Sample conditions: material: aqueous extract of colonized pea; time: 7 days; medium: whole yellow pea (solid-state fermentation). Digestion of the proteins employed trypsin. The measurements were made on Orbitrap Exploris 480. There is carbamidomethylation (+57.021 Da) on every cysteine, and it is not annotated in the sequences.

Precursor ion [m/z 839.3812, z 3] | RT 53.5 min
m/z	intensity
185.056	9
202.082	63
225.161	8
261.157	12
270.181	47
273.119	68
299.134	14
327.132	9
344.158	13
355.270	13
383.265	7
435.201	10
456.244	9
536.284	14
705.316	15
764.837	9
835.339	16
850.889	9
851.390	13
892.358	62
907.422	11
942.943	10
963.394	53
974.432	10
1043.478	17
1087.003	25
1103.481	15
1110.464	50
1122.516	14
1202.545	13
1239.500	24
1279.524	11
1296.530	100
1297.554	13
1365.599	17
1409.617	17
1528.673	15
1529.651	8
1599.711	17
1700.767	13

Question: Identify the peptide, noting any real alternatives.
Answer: SNAASGGSALTAYYVEHDADFQNK, 99%

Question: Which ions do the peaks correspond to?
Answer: b2-NH3 at 185.056; b2 at 202.082; y2 at 261.157; b3 at 273.119; b4-NH3 at 327.132; b4 at 344.158; y4 at 536.284; y6-NH3 at 705.316; y12 2+ at 764.837; y14 2+ at 850.889; y14 2+ iso1 at 851.390; y15 2+ at 907.422; y16 2+ at 942.943; y8 at 974.432; y19 2+ at 1043.478; y20 2+ at 1087.003; y9 at 1103.481; y21 2+ at 1122.516; y10 at 1202.545; b14-NH3 at 1297.554; y11 at 1365.599; y12 at 1528.673; y13 at 1599.711; y14 at 1700.767

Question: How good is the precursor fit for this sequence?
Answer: By calculation the m/z is 839.3823, which means an error of -1.3 ppm.